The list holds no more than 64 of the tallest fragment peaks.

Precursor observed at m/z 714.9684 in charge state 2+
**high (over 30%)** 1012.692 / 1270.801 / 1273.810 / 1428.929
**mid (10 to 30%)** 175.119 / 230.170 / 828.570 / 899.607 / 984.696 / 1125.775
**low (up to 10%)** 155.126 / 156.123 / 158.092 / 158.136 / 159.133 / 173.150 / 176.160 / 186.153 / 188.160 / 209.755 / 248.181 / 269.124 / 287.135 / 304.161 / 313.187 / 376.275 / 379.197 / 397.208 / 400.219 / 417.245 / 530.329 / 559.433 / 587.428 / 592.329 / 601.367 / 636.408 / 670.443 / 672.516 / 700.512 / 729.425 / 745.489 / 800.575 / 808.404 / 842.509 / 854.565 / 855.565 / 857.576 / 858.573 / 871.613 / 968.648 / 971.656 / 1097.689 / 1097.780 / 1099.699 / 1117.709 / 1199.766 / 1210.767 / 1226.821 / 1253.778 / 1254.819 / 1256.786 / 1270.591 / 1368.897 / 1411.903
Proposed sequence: [TMT6plex]-K[TMT6plex]LQALIER - confident
Share of listed intensity explained: 65%; Cleavages seen: 7 of 7; Measured neutral mass: 1427.922 Da; Order not shown by the fragments: none
Peak assignments: 175.119 y1 | 304.161 y2 | 417.245 y3 | 530.329 y4 | 601.367 y5 | 729.425 y6 | 842.509 y7 | 587.428 b1 | 700.512 b2 | 828.570 b3 | 899.607 b4 | 1012.692 b5 | 1125.775 b6 | 1254.819 b7 | 158.092 y1-17 | 287.135 y2-17 | 400.219 y3-17 | 559.433 a1 | 672.516 a2 | 800.575 a3 | 871.613 a4 | 984.696 a5 | 1097.780 a6 | 1226.821 a7 | 1428.929 prec | 313.187 internal-LQA | 230.170 tag ion

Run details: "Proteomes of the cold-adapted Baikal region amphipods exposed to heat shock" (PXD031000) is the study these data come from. Sample conditions: organism: Eulimnogammarus cyaneus; material: whole body; mixed conditions: heat shock (24.6 °C, 24 h), control 6 °C before and after exposition, pooled reference. The peptides come from proteins digested with trypsin. Instrument | Q Exactive. Multiply charged fragments may be listed at their singly charged m/z, since the data were charge-deconvoluted.